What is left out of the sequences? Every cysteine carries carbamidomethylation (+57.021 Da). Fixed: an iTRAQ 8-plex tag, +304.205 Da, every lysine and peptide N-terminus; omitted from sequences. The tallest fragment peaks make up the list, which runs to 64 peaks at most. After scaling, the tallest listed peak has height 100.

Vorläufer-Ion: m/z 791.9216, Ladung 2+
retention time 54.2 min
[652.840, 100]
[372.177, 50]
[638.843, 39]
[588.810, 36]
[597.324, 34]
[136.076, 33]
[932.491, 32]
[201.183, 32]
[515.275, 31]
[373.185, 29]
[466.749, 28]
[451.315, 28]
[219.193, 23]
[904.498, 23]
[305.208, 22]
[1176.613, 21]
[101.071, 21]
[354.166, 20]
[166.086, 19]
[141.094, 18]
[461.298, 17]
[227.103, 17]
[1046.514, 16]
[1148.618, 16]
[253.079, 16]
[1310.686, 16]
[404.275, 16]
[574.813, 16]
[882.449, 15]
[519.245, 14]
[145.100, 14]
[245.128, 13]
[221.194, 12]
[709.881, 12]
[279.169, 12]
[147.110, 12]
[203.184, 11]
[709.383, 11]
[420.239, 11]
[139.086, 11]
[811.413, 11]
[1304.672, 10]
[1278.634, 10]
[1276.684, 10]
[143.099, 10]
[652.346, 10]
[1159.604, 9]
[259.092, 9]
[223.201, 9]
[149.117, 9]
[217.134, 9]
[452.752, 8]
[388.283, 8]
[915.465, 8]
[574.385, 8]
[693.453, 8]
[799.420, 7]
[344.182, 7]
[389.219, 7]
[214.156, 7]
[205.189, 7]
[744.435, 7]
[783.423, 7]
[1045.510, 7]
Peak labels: 101.071 -> imm(Q), 166.086 -> y1, 279.169 -> y2, 373.185 -> int PFQ, 389.219 -> y3-H2O, 466.749 -> b6 2+, 515.275 -> b7 2+, 588.810 -> b8 2+, 652.840 -> b9 2+, 709.383 -> b10 2+, 709.881 -> b10 2+ iso1, 744.435 -> b4, 904.498 -> a6, 915.465 -> b6-NH3, 932.491 -> b6, 1148.618 -> a8, 1176.613 -> b8, 1276.684 -> a9, 1304.672 -> b9
Hits: {"GRPEGMPFQLF": "99%"}
PTMs: only the fixed ones | Chemical formula: C66[13C]7H111N18[15N]O18S | Calculated mass: 1581.8280 Da | Backbone bonds with an ion: 6 of 10 | Observed mass: 1581.829 Da | Residues the ladder does not order: G1-E4, G5-M6

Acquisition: Sample: Penaeus vannamei. Sample details: material: hepatopancreas; treatment: white spot syndrome virus infection; time: 12 h post infection. Proteins were cut into peptides with trypsin. These spectra were measured on Q Exactive HF.